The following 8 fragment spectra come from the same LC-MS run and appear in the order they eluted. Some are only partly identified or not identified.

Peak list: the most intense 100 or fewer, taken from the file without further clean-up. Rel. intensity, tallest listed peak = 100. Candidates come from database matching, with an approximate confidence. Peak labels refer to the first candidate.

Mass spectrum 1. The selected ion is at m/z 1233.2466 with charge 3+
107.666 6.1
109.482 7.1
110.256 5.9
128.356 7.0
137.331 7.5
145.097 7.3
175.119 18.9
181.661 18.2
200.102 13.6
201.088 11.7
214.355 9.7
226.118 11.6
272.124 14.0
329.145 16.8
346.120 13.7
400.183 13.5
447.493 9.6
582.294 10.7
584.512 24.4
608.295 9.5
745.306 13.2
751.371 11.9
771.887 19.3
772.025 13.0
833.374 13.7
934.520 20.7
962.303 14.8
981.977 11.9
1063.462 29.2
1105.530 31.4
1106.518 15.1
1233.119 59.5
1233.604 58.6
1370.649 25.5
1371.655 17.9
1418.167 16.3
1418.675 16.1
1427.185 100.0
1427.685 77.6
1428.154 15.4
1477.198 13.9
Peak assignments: 175.12 y1; 226.12 y3²⁺; 751.37 y6; 1105.53 y9; 200.10 b3; 329.15 b4; 400.18 b5; 745.31 b8; 1370.65 b14; 608.30 y10-H2O²⁺; 1418.17 y26-NH3²⁺; 272.12 int AEA; 1371.66 b14+i; 1418.68 y26-NH3²⁺+i
Candidate peptides:
* AGAEASEEVPQTSLSSARPGTPSDHQPQEATQFER with an M+2 precursor [high, 85%]

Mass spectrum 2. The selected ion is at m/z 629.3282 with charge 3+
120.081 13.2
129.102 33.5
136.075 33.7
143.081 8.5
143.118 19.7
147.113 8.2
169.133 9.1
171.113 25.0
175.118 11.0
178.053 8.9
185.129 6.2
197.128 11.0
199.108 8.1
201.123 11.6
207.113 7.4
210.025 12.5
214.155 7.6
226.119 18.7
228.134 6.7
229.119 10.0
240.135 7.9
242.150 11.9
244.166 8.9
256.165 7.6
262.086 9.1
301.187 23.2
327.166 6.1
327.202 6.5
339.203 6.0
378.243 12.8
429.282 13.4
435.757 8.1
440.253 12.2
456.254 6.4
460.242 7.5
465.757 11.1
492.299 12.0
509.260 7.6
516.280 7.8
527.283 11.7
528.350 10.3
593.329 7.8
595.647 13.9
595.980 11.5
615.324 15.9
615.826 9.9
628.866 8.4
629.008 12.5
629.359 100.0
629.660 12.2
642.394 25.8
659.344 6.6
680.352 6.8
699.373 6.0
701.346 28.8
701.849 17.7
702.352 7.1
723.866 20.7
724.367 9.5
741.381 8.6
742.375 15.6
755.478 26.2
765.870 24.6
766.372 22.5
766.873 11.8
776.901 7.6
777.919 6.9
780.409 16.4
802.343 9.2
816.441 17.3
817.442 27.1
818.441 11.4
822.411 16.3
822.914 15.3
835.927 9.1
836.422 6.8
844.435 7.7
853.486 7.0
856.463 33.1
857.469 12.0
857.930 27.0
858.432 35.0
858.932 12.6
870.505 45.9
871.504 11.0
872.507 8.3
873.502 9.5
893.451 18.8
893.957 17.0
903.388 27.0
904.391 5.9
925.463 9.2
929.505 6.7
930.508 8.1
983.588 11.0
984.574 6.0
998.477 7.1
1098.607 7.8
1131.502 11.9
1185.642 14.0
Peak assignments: none made
Candidate peptides: no confident match

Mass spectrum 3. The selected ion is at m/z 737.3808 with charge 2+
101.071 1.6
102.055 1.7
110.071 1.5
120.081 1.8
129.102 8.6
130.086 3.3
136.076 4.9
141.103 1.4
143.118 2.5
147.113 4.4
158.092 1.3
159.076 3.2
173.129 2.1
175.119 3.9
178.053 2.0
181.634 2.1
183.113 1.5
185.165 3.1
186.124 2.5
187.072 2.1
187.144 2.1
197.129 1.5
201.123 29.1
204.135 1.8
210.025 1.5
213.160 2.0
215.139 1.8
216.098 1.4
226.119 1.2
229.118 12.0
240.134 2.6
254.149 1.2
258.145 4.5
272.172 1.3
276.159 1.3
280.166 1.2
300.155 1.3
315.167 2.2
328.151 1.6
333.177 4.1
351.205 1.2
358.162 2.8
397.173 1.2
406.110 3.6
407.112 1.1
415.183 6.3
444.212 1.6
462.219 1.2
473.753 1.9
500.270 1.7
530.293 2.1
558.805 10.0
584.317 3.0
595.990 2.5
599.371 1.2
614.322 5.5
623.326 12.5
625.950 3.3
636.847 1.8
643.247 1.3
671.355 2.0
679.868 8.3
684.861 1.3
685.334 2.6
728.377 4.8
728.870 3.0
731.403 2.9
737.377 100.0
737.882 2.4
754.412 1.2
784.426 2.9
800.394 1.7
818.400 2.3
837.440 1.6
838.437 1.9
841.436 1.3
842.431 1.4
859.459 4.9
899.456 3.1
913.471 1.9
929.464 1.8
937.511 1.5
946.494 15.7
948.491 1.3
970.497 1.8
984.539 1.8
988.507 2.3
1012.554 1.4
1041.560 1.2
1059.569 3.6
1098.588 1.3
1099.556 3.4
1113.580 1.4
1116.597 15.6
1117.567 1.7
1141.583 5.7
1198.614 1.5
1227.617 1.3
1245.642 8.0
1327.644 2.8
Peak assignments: 147.11 y1; 333.18 y2; 462.22 y3; 731.40 y5; 859.46 y6; 946.49 y7; 473.75 y7²⁺; 1059.57 y8; 530.29 y8²⁺; 1116.60 y9; 558.81 y9²⁺; 1245.64 y10; 623.33 y10²⁺; 679.87 y11²⁺; 229.12 b2; 358.16 b3; 415.18 b4; 899.46 b8; 1012.55 b9; 1141.58 b10; 1327.64 b11; 129.10 y1-H2O; 130.09 y1-NH3; 315.17 y2-H2O; 444.21 y3-H2O; 842.43 y6-NH3; 929.46 y7-NH3; 1041.56 y8-H2O; 1098.59 y9-H2O; 1227.62 y10-H2O; 614.32 y10-H2O²⁺; 671.36 y11-NH3²⁺; 397.17 b4-H2O; 201.12 a2; 728.38 precursor-H2O²⁺; 737.38 precursor²⁺; 159.08 int EG-CO; 187.07 int EG; 216.10 int SQ; 240.13 int GLS-H2O; 258.15 int GLS; 300.16 int LEG; 101.07 immonium Q; 102.06 immonium E; 737.88 precursor²⁺+i
Candidate peptides:
* DLEGLSQRLEE(+57.02)K [moderate, 70%]

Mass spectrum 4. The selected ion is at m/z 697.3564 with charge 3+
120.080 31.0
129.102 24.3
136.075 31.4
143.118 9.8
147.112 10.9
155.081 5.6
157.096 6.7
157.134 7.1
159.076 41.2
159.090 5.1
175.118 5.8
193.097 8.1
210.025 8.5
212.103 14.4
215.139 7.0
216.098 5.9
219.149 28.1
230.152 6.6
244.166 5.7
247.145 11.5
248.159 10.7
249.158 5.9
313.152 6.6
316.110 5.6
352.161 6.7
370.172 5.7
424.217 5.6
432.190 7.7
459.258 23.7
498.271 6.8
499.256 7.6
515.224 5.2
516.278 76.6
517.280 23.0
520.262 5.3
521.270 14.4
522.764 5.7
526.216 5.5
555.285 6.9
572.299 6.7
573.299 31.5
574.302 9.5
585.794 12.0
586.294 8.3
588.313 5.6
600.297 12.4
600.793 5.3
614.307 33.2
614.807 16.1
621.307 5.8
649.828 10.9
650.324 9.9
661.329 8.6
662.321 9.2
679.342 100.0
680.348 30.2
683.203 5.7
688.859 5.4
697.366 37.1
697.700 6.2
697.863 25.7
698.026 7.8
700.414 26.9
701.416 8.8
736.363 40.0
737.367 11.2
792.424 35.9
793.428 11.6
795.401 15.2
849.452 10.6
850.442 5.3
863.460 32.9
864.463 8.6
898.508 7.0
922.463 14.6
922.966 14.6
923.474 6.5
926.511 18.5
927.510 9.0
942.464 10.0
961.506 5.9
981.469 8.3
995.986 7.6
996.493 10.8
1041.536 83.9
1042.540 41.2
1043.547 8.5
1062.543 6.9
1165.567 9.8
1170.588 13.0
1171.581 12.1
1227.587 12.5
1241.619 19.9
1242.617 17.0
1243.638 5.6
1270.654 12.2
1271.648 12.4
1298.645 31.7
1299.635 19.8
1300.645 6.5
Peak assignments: 147.11 y1; 248.16 y2; 459.26 y4; 516.28 y5; 679.34 y6; 792.42 y7; 863.46 y8; 922.46 y16²⁺; 995.99 y17²⁺; 247.15 b2; 700.41 b6; 926.51 b8; 1041.54 b9; 521.27 b9²⁺; 1227.59 b10; 614.31 b10²⁺; 1298.65 b11; 649.83 b11²⁺; 129.10 y1-H2O; 230.15 y2-H2O; 498.27 y5-H2O; 499.26 y5-NH3; 661.33 y6-H2O; 662.32 y6-NH3; 219.15 a2; 155.08 int GP; 212.10 int PN; 216.10 int NT; 313.15 int PNT; 370.17 int GPNT; 432.19 int YGPN; 526.22 int PSPED; 120.08 immonium F; 136.08 immonium Y; 517.28 y5+i; 614.81 b10²⁺+i; 650.32 b11²⁺+i; 680.35 y6+i; 701.42 b6+i; 793.43 y7+i; 864.46 y8+i; 922.97 y16²⁺+i; 923.47 y16²⁺+2i; 927.51 b8+i; 996.49 y17²⁺+i; 1042.54 b9+i; 1043.55 b9+2i
Candidate peptides:
* VFLRPSPEDE(+57.02)AIYGPNTK [moderate, 70%]

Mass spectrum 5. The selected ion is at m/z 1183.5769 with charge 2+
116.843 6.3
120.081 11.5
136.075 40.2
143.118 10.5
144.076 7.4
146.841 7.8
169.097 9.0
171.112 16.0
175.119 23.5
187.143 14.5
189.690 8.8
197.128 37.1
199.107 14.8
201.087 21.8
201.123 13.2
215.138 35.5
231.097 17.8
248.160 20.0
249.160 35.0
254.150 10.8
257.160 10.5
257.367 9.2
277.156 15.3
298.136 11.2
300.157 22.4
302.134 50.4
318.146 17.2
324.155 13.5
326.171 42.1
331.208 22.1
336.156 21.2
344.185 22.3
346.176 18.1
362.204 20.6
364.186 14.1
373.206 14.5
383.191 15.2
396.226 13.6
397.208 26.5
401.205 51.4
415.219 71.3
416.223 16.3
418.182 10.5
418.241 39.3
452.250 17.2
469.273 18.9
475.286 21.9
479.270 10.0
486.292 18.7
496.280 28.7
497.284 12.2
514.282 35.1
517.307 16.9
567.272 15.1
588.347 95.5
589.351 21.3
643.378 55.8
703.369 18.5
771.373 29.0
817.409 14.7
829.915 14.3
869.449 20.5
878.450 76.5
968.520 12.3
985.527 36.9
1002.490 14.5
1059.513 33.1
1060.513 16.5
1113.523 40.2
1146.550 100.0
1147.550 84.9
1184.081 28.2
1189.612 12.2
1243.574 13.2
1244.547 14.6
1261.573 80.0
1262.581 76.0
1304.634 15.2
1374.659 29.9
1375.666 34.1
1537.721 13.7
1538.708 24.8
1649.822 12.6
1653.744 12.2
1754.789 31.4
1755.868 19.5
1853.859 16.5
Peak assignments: 175.12 y1; 331.21 y3; 418.24 y4; 517.31 y5; 588.35 y6; 703.37 y7; 817.41 y8; 1002.49 y10; 1059.51 y11; 1146.55 y12; 1261.57 y13; 1374.66 y14; 1537.72 y15; 215.14 b2; 344.19 b3; 415.22 b4; 514.28 b5; 257.16 y2-NH3; 1243.57 y13-H2O; 1244.55 y13-NH3; 197.13 b2-H2O; 326.17 b3-H2O; 397.21 b4-H2O; 496.28 b5-H2O; 187.14 a2; 486.29 a5; 143.12 int AV-CO; 171.11 int AV; 201.09 int EA; 201.12 int VT; 231.10 int TE; 249.16 int YL-CO; 277.16 int YL; 300.16 int EAV; 302.13 int TEA; 401.21 int TEAV; 136.08 immonium Y; 416.22 b4+i; 497.28 b5-H2O+i; 589.35 y6+i; 1060.51 y11+i; 1147.55 y12+i; 1262.58 y13+i; 1375.67 y14+i
Candidate peptides:
* LTEAVVTDYLN(+0.98)SGNANDAVSGVR [very high, 99%]

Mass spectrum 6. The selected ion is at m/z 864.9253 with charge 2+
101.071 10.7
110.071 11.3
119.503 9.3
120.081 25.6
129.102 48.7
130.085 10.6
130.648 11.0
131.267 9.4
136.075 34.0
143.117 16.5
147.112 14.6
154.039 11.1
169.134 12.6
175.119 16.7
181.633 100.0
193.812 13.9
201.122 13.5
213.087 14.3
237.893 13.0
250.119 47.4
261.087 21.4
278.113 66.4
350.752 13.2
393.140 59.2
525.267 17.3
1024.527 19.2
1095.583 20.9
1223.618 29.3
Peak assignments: 147.11 y1; 525.27 y4; 1024.53 y8; 1223.62 y11; 278.11 b2; 393.14 b3; 129.10 y1-H2O; 130.09 y1-NH3; 261.09 b2-NH3; 250.12 a2; 101.07 immonium Q; 136.08 immonium Y
Candidate peptides:
* NYDIGAALD(+57.02)TIQYSK [moderate, 70%]

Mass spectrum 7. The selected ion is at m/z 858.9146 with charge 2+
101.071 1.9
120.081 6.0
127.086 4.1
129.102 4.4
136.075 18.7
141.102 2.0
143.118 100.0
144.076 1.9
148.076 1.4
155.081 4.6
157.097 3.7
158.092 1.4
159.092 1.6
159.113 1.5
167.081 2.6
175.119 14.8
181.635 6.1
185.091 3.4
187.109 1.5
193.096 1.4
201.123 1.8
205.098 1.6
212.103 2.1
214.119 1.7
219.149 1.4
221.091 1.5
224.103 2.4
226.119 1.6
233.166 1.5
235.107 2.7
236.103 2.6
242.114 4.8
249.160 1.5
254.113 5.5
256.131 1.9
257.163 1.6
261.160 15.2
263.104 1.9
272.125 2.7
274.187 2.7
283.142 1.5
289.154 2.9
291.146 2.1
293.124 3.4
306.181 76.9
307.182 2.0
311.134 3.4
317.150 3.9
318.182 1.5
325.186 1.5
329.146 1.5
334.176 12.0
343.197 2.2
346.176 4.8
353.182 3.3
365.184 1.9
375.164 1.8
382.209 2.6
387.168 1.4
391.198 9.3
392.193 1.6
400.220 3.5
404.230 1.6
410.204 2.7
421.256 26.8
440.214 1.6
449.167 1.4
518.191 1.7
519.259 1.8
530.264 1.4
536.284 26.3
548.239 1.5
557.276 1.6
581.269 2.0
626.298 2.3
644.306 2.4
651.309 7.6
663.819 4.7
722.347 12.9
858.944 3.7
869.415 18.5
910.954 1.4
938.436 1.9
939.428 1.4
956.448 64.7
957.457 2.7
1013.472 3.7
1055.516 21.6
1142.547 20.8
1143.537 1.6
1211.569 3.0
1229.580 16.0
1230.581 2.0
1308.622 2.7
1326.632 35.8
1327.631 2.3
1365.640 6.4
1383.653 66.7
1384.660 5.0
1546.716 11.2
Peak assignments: none made
Candidate peptides: unassigned

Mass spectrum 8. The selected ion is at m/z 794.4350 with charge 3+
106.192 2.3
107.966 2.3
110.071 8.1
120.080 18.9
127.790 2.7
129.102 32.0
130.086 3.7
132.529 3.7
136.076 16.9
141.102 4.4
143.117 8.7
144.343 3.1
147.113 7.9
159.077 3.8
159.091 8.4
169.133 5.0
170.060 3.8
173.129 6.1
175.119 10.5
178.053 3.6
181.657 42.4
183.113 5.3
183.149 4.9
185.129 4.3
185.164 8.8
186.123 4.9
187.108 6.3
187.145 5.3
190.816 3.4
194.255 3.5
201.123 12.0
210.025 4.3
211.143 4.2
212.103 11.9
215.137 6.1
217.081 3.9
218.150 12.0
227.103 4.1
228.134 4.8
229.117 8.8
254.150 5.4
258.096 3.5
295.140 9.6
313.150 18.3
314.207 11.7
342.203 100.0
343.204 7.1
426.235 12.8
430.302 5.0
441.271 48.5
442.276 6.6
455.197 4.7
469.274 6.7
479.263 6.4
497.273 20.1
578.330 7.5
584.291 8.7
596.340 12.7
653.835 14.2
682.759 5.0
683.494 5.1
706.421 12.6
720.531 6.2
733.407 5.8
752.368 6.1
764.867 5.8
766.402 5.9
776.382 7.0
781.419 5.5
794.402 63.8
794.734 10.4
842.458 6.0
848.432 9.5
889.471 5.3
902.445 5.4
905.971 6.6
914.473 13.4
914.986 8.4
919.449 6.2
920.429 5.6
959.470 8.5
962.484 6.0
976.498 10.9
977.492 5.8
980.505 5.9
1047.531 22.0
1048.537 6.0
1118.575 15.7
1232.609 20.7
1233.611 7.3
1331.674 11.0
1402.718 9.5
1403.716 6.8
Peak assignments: 147.11 y1; 218.15 y2; 430.30 y4; 733.41 y7; 848.43 y8; 976.50 y9; 1047.53 y10; 1118.58 y11; 1232.61 y12; 1331.67 y13; 1402.72 y14; 914.47 y18²⁺; 229.12 b2; 342.20 b3; 441.27 b4; 129.10 y1-H2O; 130.09 y1-NH3; 959.47 y9-NH3; 905.97 y18-NH3²⁺; 201.12 a2; 314.21 a3; 183.15 int IP-CO; 185.13 int LA; 187.15 int TL-CO; 211.14 int IP; 212.10 int PN; 215.14 int TL; 217.08 int TD; 295.14 int PNT-H2O; 313.15 int PNT; 426.24 int IPNT; 497.27 int PNTLA; 596.34 int PNTLAV; 343.20 b3+i; 442.28 b4+i; 1048.54 y10+i; 1233.61 y12+i; 1403.72 y14+i
Candidate peptides:
* (+27.99)-SLLVIPNTLAVNAAQDSTDLVAK [high, 85%]

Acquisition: Sample species: Mus musculus. Sample details: material: keratinocytes; genotype: Cre-inducible TurboID-MAP3K1 transgenic. Protein digestion was performed with trypsin. How were the spectra acquired? On Orbitrap Eclipse, using HCD.